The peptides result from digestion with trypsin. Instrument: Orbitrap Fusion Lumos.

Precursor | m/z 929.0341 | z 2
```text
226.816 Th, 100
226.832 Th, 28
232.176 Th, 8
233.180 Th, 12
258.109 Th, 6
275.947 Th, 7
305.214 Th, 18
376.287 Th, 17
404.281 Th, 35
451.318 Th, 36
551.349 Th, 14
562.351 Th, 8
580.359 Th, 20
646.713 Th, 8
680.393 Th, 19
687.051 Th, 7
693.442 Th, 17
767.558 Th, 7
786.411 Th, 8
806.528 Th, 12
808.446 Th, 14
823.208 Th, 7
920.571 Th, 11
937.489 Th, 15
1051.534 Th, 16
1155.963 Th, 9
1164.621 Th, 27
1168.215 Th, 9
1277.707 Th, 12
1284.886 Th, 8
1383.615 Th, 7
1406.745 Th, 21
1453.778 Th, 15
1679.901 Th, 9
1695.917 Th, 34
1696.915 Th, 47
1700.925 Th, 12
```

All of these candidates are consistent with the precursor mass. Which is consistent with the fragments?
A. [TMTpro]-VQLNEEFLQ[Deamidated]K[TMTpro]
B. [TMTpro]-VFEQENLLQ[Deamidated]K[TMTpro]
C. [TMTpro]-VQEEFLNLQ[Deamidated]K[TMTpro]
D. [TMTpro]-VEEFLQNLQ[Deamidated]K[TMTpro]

Pick B, [TMTpro]-VFEQENLLQ[Deamidated]K[TMTpro].

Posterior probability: 0.99
Matched peaks: y1 (451.318); y2 (580.359); y3 (693.442); y4 (806.528); y5 (920.571); y9 (1453.778); b1 (404.281); b2 (551.349); b3 (680.393); b4 (808.446); b5 (937.489); b6 (1051.534); b7 (1164.621); b8 (1277.707); b9 (1406.745); y2-H2O (562.351); a1 (376.287); int(EQ) (258.109); intact tag (305.214)